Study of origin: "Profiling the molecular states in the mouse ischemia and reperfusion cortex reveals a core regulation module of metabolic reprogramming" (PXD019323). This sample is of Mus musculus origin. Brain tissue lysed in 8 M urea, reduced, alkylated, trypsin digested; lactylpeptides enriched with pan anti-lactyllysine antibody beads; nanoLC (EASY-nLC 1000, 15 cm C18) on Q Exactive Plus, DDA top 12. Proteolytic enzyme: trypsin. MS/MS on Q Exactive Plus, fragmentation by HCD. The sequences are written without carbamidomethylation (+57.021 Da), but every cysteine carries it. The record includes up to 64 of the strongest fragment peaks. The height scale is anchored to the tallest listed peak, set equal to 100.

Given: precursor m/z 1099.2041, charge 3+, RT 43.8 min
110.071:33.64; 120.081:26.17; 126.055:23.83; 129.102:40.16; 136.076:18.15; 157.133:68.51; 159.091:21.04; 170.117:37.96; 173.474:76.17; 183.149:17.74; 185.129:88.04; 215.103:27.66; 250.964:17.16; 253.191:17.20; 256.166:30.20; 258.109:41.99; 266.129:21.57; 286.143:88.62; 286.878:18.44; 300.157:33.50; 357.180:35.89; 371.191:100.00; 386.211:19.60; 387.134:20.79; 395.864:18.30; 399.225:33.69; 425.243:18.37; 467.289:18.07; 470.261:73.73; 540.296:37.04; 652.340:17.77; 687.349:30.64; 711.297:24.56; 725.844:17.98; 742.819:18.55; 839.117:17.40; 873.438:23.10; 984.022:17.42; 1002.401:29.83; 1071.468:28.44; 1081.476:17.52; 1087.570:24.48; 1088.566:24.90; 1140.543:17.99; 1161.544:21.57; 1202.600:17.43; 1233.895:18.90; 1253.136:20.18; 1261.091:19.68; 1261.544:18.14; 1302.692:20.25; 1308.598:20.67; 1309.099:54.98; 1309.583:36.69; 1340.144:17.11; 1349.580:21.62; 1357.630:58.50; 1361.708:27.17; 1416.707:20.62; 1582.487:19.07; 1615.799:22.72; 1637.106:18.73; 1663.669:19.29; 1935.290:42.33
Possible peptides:
1) AIVDALPPPCESACSLPTDVDK[hydroxyisobutyryl]WFHQQK	40%
Precursor neutral mass: 3294.590 Da
Peaks accounted for:
110.071 imm(H)
120.081 imm(F)
129.102 y1-H2O
157.133 a2
159.091 imm(W)
185.129 b2
300.157 internal DAL
387.134 internal PCE
399.225 b4
470.261 b5
873.438 y6
1087.570 y7
1088.566 y7 13C
1202.600 y8
1308.598 y21^2+
1309.099 y21^2+ 13C
1416.707 y10